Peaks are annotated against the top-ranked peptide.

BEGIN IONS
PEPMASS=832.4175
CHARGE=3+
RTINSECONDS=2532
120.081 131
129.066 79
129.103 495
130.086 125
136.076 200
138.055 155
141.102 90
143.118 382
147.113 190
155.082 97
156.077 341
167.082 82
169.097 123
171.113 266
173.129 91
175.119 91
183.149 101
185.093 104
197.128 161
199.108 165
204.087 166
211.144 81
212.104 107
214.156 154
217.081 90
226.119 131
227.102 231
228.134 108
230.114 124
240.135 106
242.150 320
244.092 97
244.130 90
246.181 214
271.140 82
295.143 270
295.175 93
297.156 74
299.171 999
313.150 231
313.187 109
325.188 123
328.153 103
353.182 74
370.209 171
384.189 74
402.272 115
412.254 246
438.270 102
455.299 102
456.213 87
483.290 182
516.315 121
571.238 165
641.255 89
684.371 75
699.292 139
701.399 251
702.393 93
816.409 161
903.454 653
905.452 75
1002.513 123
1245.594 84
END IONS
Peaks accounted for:
  147.11 y1+ +K
  246.18 y2+ +V
  173.13 y3++ +V
  402.27 y4+ +G
  516.32 y5+ +N
  701.40 y7+ +GQ
  903.45 y9+ +SD
  1002.51 y10+ +V
  171.11 b2+ +GI
  299.17 b3+ +Q
  412.25 b4+ +I
  483.29 b5+ +A
  129.10 y1-H2O+
  130.09 y1-NH3+
  684.37 y7-NH3+
  143.12 a2+
  455.30 a5+
  271.14 internal NGV
  313.15 internal PSQ
  313.19 internal QIA
  328.15 internal PET
  370.21 internal NGVV
  384.19 internal APSQ
  456.21 internal QPET
  571.24 internal PETQD
  699.29 internal PETQDQ
First choice: GIQIAPSQPETQDQVSDGQNGVVK, confident, 99%
Molecular formula: C104H171N31O40 | Precursor mass error: +0.3 ppm | Matched intensity: 54% | Precursor neutral mass: 2494.231 Da | Order taken from the database: G1-I2, P6-Q14, S16-D17, G18-Q19

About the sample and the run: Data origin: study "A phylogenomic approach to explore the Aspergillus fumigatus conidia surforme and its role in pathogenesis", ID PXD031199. Conditions of this sample: material: conidial surface peptides (trypsin shaving); medium: potato dextrose agar. Cleaved with trypsin. The spectra were recorded on Q Exactive HF.